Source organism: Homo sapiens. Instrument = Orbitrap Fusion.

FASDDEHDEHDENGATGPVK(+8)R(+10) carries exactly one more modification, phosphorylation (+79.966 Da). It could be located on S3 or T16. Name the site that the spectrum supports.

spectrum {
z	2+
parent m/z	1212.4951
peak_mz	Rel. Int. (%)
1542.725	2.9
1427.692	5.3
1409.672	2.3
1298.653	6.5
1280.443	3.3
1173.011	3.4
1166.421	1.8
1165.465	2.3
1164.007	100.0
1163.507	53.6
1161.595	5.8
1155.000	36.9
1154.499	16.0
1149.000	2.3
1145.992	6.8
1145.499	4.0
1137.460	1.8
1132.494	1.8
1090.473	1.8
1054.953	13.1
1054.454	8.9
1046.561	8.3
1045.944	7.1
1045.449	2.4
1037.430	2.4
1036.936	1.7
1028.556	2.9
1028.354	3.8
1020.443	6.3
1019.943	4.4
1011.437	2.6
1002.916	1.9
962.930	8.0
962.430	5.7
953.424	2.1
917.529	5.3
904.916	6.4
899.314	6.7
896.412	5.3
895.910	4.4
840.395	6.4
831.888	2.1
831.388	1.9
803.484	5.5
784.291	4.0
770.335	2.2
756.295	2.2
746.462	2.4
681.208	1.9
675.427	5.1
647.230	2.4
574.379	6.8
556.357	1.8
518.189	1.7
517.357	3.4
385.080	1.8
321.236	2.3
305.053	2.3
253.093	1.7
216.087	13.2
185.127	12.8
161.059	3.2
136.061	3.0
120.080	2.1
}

Modification site S3, peptide FAS(ph)DDEHDEHDENGATGPVK(+8)R(+10). Looking at y15++ at 840.395, y10 at 1046.561 and y12 at 1298.653, the match is with S3, not with T16.

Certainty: very high, 99%
Peaks accounted for: 120.08 -> immonium F, 185.13 -> y1, 253.09 -> HD internal, 321.24 -> y2, 517.36 -> y4, 518.19 -> b5-H3PO4, 574.38 -> y5, 647.23 -> b6-H3PO4, 675.43 -> y6, 746.46 -> y7, 784.29 -> b7-H3PO4, 803.48 -> y8, 831.39 -> y15-H2O++, 831.89 -> y15-NH3++, 840.40 -> y15++, 895.91 -> y16-H2O++, 896.41 -> y16-H2O++ M+1, 899.31 -> b8-H3PO4, 904.92 -> y16++, 917.53 -> y9, 953.42 -> y17-H2O++, 962.43 -> y17++, 962.93 -> y17++ M+1, 1011.44 -> y18-NH3++, 1019.94 -> y18++, 1020.44 -> y18++ M+1, 1028.35 -> b9-H3PO4, 1028.56 -> y10-H2O, 1046.56 -> y10, 1054.45 -> y19-H3PO4++, 1054.95 -> y19-H3PO4++ M+1, 1161.60 -> y11, 1163.51 -> parent-H3PO4++, 1164.01 -> parent-H3PO4++ M+1, 1280.44 -> b11-H3PO4, 1298.65 -> y12, 1427.69 -> y13, 1542.73 -> y14